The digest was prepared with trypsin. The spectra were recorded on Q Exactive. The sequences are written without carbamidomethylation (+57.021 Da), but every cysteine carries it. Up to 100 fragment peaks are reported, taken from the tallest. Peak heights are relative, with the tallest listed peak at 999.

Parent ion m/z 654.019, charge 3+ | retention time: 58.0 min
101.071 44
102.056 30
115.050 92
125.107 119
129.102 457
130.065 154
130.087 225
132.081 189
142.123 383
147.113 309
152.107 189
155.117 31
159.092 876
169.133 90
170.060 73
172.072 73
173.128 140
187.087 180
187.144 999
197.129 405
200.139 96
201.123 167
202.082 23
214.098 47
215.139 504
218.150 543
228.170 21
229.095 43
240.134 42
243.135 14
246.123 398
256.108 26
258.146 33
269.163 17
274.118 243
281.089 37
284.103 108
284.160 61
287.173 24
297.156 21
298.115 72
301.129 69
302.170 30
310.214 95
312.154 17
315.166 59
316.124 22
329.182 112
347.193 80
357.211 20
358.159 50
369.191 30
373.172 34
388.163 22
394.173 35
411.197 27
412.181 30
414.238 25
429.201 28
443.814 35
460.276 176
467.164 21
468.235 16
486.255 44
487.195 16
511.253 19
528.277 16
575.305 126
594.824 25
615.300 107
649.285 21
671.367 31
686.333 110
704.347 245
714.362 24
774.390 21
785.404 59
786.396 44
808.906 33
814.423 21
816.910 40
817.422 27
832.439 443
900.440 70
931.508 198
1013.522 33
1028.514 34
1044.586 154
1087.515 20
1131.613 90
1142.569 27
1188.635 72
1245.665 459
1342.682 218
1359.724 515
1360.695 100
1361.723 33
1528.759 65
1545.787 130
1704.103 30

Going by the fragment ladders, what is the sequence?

The precursor has m/z 654.019 and charge 3+, which gives a neutral mass of 1959.035 Da.

y ladder (C-terminus first), start = water + proton (19.018):
y1 147.113: +128.095 = K
y2 218.150: +71.037 = A
y3 347.193: +129.043 = E
y4 460.276: +113.083 = L/I
y5 575.305: +115.029 = D
y6 704.347: +129.042 = E
y7 832.439: +128.092 = K
y8 931.508: +99.069 = V
y9 1044.586: +113.078 = L/I
y10 1131.613: +87.027 = S
y11 1188.635: +57.022 = G
y12 1245.665: +57.030 = G
y13 1359.724: +114.059 = N
y14 1545.787: +186.063 = W
From the end of the y ladder to the whole peptide (MH+): 414.26 = residues left unassigned

Result: (414.26 Da)WNGGSLVKEDLEAK, incomplete where a mass is shown. Each L may be isoleucine.

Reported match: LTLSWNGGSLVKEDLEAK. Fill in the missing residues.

LTLS accounts for the 414.26 gap (calc. 414.248).
Its calculated mass is 1959.031 Da, and the precursor gives 1959.035.

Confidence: 0.99
Peak assignments: imm(E) (102.056); int(GG) (115.050); y1-H2O+ (129.102); y1-NH3+ (130.087); y1+ (147.113); imm(W) (159.092); int(NG) (172.072); a2+ (187.144); b2-H2O+ (197.129); y2-H2O+ (200.139); y2-NH3+ (201.123); int(GGS) (202.082); b2+ (215.139); y2+ (218.150); int(VK) (228.170); int(NGG) (229.095); int(KE-H2O) (240.134); int(LE) (243.135); int(SW-CO) (246.123); int(SW-H2O) (256.108); int(KE) (258.146); int(SW) (274.118); int(TLS-H2O) (284.160); int(WN) (301.129); int(TLS) (302.170); b3-H2O+ (310.214); int(GGSL) (315.166); int(NGGS) (316.124); y3-H2O+ (329.182); y3+ (347.193); int(VKE) (357.211); int(EDL) (358.159); int(KED) (373.172); int(SWN) (388.163); y4+ (460.276); int(KEDL) (486.255); y5+ (575.305); y11++ (594.824); y6-H2O+ (686.333); y6+ (704.347); y7-H2O+ (814.423); y15++ (816.910); y7+ (832.439); y8+ (931.508); y9+ (1044.586); y10+ (1131.613); y11+ (1188.635); y12+ (1245.665); y13-NH3+ (1342.682); y13+ (1359.724); y14-NH3+ (1528.759); y14+ (1545.787)